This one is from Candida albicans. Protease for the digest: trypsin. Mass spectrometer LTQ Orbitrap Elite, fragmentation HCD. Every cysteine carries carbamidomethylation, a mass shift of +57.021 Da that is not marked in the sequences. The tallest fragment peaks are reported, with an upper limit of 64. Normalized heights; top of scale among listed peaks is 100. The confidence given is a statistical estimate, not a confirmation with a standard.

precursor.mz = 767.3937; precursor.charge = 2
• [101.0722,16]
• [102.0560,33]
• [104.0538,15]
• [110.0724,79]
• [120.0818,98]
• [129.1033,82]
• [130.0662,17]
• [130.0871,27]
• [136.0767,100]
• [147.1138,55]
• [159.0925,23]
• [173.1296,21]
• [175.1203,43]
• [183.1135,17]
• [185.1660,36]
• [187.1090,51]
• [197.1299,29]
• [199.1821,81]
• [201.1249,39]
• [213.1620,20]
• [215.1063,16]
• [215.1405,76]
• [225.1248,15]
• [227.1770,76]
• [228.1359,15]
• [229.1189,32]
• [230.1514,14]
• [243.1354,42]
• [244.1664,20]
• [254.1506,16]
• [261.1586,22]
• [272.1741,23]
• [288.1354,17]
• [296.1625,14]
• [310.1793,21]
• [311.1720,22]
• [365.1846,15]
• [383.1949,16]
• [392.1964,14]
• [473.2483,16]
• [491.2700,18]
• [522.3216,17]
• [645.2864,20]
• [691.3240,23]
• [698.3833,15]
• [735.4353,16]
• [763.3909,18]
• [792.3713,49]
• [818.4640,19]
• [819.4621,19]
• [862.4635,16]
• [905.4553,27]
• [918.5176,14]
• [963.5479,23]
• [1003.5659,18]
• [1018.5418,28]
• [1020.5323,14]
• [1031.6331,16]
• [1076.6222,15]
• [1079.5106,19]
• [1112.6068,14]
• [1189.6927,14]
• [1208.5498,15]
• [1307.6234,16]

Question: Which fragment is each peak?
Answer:
y1 +K: 147.1138
y2 +Y: 310.1793
y5 +GYD: 645.2864
y6 +F: 792.3713
y7 +L: 905.4553
y9 +SS: 1079.5106
y10 +E: 1208.5498
y11 +V: 1307.6234
b2 +IL: 227.1770
y1-H2O: 129.1033
y1-NH3: 130.0871
a2: 199.1821
imm E: 102.0560
imm F: 120.0818
imm Y: 136.0767

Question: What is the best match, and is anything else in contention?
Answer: ILVESSLFGYDYK
How sure: 0.90
Alternative assignments: -

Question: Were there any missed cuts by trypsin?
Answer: The peptide contains none.

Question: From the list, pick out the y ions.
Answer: y1, y2, y5, y6, y7, y9, y10 and y11.

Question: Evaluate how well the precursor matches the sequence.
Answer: The m/z calculates to 767.3954, so the error is -2.2 ppm.